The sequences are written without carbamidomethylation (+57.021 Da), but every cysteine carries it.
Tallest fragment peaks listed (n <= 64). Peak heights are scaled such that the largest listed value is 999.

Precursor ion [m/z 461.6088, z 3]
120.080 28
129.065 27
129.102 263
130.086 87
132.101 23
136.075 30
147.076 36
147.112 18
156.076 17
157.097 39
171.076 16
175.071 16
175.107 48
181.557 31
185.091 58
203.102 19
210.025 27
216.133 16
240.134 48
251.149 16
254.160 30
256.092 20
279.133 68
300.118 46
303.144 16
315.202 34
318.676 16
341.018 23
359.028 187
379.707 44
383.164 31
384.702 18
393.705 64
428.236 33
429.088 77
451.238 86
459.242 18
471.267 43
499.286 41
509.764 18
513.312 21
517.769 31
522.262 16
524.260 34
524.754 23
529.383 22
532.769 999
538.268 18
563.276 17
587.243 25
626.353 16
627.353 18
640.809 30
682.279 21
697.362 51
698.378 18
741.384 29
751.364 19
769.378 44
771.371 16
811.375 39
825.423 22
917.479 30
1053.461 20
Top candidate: ASRVGPEQKVKAL
How sure: highly likely, 90%
Also possible: n/a
Modifications: none | Formula: C60H107N19O18 | Precursor mass error: +0.3 ppm | Share of listed intensity explained: 4% | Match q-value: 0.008 | Observed mass: 1381.805 Da
Interpreted peaks: y1 132.101; b5 471.267; b7 697.362; b8 825.423

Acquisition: The sample was prepared from Homo sapiens. The proteins underwent chymotrypsin digestion. MS instrument: Orbitrap Eclipse | fragmentation: HCD.